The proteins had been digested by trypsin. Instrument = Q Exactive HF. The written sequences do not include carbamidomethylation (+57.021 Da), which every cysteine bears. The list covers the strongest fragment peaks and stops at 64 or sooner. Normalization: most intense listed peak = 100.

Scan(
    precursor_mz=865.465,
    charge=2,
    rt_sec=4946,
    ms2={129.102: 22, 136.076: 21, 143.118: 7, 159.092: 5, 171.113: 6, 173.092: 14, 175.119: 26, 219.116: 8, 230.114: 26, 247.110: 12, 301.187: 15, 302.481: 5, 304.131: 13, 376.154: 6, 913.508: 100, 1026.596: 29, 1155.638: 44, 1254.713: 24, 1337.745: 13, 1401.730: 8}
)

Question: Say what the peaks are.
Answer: 175.12 (y1 +R), 913.51 (y9), 1026.60 (y10 +I), 1155.64 (y11 +E), 1254.71 (y12 +V), 1401.73 (y13 +M[+15.9949]), 173.09 (b2 +TA), 230.11 (b3 +G), 1337.75 (y13-CH4SO), 219.12 (VM[+15.9949]-CO internal), 247.11 (VM[+15.9949] internal), 304.13 (GVM[+15.9949] internal), 376.15 (M[+15.9949]VE internal)

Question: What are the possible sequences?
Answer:
#1 TAGVM[+15.9949]VEIPASALLADR	almost certain